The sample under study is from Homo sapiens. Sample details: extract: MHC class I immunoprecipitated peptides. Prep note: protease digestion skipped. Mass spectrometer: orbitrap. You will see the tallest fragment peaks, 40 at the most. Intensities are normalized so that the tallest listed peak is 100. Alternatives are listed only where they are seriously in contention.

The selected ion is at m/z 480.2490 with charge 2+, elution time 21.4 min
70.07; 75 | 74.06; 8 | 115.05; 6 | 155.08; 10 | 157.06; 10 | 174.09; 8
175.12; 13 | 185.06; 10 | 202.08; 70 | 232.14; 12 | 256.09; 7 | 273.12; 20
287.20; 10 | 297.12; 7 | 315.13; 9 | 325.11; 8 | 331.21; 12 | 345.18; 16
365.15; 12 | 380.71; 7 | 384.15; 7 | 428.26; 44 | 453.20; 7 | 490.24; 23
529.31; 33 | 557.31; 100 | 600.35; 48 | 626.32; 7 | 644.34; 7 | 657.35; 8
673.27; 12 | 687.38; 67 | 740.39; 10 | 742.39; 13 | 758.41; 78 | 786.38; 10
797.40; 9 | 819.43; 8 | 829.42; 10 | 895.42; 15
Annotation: 70.07 -> immonium P, 202.08 -> b2, 687.38 -> y7, 600.35 -> y6, 428.26 -> y4, 529.31 -> y5, 273.12 -> b3, 175.12 -> y1, 331.21 -> y3, 232.14 -> y2, 185.06 -> b2-NH3, 74.06 -> immonium T, 174.09 -> a2, 256.09 -> b3-NH3
Sequence: SNASATPVGR [confident]
Modified residues: none
Chemical formula: C38H66N14O15
Theoretical neutral mass: 958.4832 Da
Matched intensity: 51%
Organism: Homo sapiens
Neutral mass: 958.483 Da
Residues the ladder does not order: S1-N2